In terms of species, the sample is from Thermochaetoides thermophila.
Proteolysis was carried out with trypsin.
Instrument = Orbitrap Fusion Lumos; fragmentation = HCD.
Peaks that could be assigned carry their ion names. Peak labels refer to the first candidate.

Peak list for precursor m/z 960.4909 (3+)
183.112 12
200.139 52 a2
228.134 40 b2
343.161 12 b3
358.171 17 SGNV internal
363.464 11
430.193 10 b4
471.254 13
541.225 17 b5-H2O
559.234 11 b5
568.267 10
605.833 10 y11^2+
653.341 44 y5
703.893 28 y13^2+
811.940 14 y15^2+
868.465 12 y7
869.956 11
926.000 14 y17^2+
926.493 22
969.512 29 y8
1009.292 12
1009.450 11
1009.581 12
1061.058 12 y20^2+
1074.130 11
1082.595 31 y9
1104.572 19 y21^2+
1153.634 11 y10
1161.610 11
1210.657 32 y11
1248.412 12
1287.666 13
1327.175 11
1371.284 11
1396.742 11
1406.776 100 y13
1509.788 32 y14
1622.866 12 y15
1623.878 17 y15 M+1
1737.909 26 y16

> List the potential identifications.
NLDSELSGNVIDLCPVGALTSKPYAFR
Chance of being right: 99%

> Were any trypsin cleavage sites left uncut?
No site was missed.

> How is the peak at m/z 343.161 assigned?
m/z: 343.161 | Ion: b3 | Description: the first 3 residues (NLD), charge 1+

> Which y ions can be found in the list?
y5, y7, y8, y9, y10, y11, y13, y14, y15, y16, y17, y20 and y21.